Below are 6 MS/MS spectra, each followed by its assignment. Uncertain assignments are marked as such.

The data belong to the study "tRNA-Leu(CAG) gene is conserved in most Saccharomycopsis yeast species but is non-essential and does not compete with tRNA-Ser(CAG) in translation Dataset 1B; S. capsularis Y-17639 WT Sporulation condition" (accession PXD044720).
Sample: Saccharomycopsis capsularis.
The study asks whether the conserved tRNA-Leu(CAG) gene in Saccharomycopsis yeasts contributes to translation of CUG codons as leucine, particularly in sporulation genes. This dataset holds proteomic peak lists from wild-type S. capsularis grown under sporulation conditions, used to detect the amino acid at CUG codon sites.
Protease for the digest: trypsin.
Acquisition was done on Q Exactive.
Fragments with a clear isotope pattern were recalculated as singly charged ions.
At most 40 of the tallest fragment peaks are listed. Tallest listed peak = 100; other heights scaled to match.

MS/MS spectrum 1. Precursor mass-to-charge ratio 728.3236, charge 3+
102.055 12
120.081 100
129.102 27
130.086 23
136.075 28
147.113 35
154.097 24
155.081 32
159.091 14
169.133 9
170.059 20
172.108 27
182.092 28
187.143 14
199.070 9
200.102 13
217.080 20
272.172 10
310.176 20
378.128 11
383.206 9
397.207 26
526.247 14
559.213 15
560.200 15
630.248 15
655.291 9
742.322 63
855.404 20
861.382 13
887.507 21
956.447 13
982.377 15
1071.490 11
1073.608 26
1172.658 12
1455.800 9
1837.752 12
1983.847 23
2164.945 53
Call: QAFDDAISELDTLSEESYK and a sodium ion in place of a proton (+21.982 Da), position not fixed by the fragments
Chance of being right: 0.90
Alternatives: none found
From protein: 14-3-3 family protein (DASC09_063320, A0AAV5QVW4) | Precursor neutral mass: 2181.949 Da
Assigned peaks: {"E immonium": 102.055, "F immonium": 120.081, "y1-H2O": 129.102, "y1-NH3": 130.086, "Y immonium": 136.075, "y1": 147.113, "a2": 172.108, "b2-H2O": 182.092, "int. DT-H2O": 199.070, "b2": 200.102, "int. DT": 217.080, "y2": 310.176, "int. FDD": 378.128, "y3": 397.207, "y4": 526.247, "b5-H2O": 559.213, "b5-NH3": 560.200, "b6-H2O": 630.248, "y5": 655.291, "y6": 742.322, "y7": 855.404, "y15 2+": 861.382, "y8": 956.447, "b9-NH3": 982.377, "y9": 1071.490, "y17": 1983.847}

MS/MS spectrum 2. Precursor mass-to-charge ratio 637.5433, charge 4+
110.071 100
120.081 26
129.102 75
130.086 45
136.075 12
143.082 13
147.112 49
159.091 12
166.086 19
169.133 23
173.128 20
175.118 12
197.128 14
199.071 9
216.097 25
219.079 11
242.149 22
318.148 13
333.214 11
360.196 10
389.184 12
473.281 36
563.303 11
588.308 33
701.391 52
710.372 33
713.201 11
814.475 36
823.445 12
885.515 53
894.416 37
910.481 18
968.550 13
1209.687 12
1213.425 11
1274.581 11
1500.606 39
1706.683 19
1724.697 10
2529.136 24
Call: TNESAGDGTTSATVLGHSIFTESVK with a calcium ion in place of two protons (+37.947 Da) (unlocalised)
Chance of being right: 0.40
Alternatives: none found
Precursor neutral mass: 2546.144 Da
Assigned peaks: {"H immonium": 110.071, "F immonium": 120.081, "y1-H2O": 129.102, "y1-NH3": 130.086, "y1": 147.112, "b2-NH3": 199.071, "b2": 216.097, "y3": 333.214, "y5": 563.303, "y6": 710.372, "b7": 713.201, "y7": 823.445, "y8": 910.481, "b13-H2O": 1213.425, "b16": 1500.606, "b18-H2O": 1706.683, "b18": 1724.697}

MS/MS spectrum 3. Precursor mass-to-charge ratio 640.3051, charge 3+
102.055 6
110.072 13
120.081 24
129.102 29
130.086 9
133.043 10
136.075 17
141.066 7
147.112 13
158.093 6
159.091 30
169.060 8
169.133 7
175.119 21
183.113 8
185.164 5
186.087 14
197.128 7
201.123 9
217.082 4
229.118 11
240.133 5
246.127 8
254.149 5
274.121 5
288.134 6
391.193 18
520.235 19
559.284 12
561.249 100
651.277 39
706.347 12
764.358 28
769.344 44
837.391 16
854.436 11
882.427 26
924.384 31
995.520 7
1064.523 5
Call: GPVREN(+0.98)DILC(+57.02)LMESER
Chance of being right: 0.90
Alternatives: none found
Bonds covered: 9 of 15 | From protein: Ribosomal 40S subunit protein S28B (DASC09_003420, A0AAV5QEH0) | Precursor neutral mass: 1917.893 Da
Assigned peaks: {"E immonium": 102.055, "C(cam) immonium": 133.043, "y1-NH3": 158.093, "y1": 175.119, "b3": 254.149, "y3": 391.193, "y4": 520.235, "y5": 651.277, "y6": 764.358, "b7": 769.344, "a8": 854.436, "b8": 882.427, "y7": 924.384, "b9": 995.520}

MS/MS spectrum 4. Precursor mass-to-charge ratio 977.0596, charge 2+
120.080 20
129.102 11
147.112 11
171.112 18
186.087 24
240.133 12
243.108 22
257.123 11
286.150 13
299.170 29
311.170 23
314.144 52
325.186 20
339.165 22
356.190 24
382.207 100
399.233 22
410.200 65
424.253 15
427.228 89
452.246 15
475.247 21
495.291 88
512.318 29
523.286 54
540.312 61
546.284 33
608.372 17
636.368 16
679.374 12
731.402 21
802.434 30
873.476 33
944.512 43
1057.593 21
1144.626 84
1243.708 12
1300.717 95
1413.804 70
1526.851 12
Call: LGANAILGVSLAAAK(+57.02)AGAAEK
Chance of being right: 0.90
Alternatives: none found
Bonds covered: 15 of 20 | From protein: phosphopyruvate hydratase (DASC09_020680, A0AAV5QIS0) | Precursor neutral mass: 1952.105 Da
Assigned peaks: {"y1-H2O": 129.102, "y1": 147.112, "b2": 171.112, "int. AN": 186.087, "int. GAN": 243.108, "int. ANA": 257.123, "int. NAI": 299.170, "int. GANA": 314.144, "b4-NH3": 339.165, "b4": 356.190, "a5": 399.233, "b5-NH3": 410.200, "b5": 427.228, "y5": 475.247, "a6": 512.318, "b6-NH3": 523.286, "b6": 540.312, "y6": 546.284, "b7-NH3": 636.368, "y7": 731.402, "y8": 802.434, "y9": 873.476, "y10": 944.512, "y11": 1057.593, "y12": 1144.626, "y13": 1243.708, "y14": 1300.717, "y15": 1413.804}

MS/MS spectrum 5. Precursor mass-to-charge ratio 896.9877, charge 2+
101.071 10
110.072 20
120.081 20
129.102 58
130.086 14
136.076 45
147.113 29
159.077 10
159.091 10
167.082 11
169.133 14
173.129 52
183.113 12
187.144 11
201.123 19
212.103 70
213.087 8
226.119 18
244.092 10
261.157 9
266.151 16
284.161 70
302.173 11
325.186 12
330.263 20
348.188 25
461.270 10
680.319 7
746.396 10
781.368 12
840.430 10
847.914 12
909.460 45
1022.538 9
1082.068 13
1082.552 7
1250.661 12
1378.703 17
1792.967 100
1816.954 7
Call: ISTIQDILPSLELSNK plus a sodium ion in place of a proton (+21.982 Da), site not determined
Chance of being right: 0.90
Alternatives: none found
From protein: Chaperone ATPase (DASC09_038760, A0AAV5QPB2) | Precursor neutral mass: 1791.961 Da
Assigned peaks: {"Q immonium": 101.071, "y1-H2O": 129.102, "y1-NH3": 130.086, "y1": 147.113, "a2": 173.129, "b2-H2O": 183.113, "b2": 201.123, "int. QD": 244.092, "y2": 261.157, "b3-H2O": 284.161, "b3": 302.173, "y3": 348.188, "y4": 461.270, "y13 2+": 746.396, "y15 2+": 840.430, "y8": 909.460, "y9": 1022.538, "y11": 1250.661, "y12": 1378.703, "precursor": 1792.967}

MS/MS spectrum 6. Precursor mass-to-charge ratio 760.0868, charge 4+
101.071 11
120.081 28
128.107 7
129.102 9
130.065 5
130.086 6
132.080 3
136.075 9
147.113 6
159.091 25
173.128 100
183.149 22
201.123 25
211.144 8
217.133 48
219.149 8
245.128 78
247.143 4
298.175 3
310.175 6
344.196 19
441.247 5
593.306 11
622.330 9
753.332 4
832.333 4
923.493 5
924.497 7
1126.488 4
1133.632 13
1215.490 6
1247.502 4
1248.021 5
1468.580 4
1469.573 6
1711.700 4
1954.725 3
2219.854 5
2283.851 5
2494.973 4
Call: TVPFVPISGWNGDNM(+15.99)IEASTNC(+57.02)PWYK + a potassium ion in place of a proton (+37.956 Da) (site open)
Chance of being right: 0.40
Alternatives: none found
Precursor neutral mass: 3036.318 Da
Assigned peaks: {"F immonium": 120.081, "y1-H2O": 129.102, "y1-NH3": 130.086, "Y immonium": 136.075, "y1": 147.113, "W immonium": 159.091, "a2": 173.128, "int. PI-CO": 183.149, "b2": 201.123, "int. PI": 211.144, "int. PF-CO": 217.133, "int. FV-CO": 219.149, "int. PF": 245.128, "int. FV": 247.143, "b3": 298.175, "y2": 310.175, "int. VPF": 344.196, "int. PFVP": 441.247, "y4": 593.306, "y5": 753.332, "y9": 1126.488, "y21 2+": 1247.502, "y19": 2283.851}